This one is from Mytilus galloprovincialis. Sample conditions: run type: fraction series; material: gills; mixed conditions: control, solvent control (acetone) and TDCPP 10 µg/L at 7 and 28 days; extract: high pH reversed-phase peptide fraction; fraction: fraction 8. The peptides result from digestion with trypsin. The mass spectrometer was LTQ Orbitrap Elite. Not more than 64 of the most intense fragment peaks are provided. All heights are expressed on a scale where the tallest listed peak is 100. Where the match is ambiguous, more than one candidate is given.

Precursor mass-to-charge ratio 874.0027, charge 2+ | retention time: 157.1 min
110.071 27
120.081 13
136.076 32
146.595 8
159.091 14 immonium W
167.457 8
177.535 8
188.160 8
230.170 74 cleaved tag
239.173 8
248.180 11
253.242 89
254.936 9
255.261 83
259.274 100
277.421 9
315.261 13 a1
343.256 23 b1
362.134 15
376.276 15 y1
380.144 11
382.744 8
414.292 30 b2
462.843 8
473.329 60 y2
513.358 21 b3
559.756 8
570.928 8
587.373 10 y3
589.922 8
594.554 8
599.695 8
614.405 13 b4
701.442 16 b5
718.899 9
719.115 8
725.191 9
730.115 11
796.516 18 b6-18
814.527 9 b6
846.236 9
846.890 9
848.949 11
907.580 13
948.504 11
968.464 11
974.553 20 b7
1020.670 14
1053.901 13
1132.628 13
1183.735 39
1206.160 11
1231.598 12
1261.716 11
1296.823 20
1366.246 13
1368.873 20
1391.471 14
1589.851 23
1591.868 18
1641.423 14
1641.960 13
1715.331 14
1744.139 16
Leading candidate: (tmt)-LAVTSLC(cam)WNPK(tmt) [99%]
Modifications: a TMT 6/10/11-plex tag on the N-terminus, carbamidomethylation on C7 and a TMT 6/10/11-plex tag on K11
Bond coverage: 10 of 10
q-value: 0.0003
Species: Mytilus galloprovincialis
Measured neutral mass: 1745.991 Da
Residues whose order the peaks leave open: none